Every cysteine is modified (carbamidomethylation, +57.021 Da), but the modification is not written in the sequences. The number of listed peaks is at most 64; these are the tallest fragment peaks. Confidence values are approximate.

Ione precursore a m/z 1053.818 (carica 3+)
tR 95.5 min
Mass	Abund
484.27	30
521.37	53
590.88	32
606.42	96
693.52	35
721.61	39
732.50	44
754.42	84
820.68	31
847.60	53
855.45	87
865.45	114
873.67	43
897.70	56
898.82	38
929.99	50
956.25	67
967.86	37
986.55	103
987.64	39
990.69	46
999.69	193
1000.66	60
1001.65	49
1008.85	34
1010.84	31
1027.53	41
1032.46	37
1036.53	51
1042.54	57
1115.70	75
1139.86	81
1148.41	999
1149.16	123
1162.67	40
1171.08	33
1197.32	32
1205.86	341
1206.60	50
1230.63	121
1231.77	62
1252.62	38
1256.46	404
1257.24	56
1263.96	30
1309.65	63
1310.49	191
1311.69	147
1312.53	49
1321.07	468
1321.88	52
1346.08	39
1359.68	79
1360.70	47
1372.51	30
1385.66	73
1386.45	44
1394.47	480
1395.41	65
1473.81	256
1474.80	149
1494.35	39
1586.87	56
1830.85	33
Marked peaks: 590.88 [y10++], 606.42 [y5], 732.50 [b7-H2O], 865.45 [b8], 956.25 [y17++], 999.69 [y18++], 1148.41 [y21++], 1205.86 [y22++], 1256.46 [y23++], 1321.07 [b25++ or y24++], 1394.47 [y25++], 1494.35 [y27++]
Sequence: ATSLFETDPSISNNDDSGQFNVVDSKDTR
Reliability: strong
Formula: C131H203N37O54
Monoisotopic mass: 3158.4276 Da
Explained intensity: 50%
Bonds covered: 9 of 28
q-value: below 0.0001
Protein's organism: Staphylococcus aureus
Order not shown by the fragments: A1-T2, S3-L4, F5-E6, P9-I11, N13-Q19, F20-D24, S25-R29

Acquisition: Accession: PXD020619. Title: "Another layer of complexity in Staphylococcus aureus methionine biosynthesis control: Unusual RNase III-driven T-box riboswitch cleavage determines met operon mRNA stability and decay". Origin (species): Staphylococcus aureus subsp. aureus str. Newman. Glass-bead lysis, TCEP reduction, iodoacetamide alkylation, tryptic in-solution digest, C18 ZipTip desalting; nanoLC (20 cm C18, 180 min acetonitrile gradient) on Orbitrap Elite/Velos Pro, full scan at 60,000 resolution, top-20 CID MS/MS in ion trap. Sample conditions: strain: Newman; material: cells; medium: chemically defined medium without methionine; treatment: methionine addition after methionine deprivation; dose: 10 mM methionine; time: 240 min after methionine addition; method: Orbitrap Elite, label-free. The proteins had been digested by trypsin. The fragmentation method was CID. Fragment tolerance: 0.5 m/z.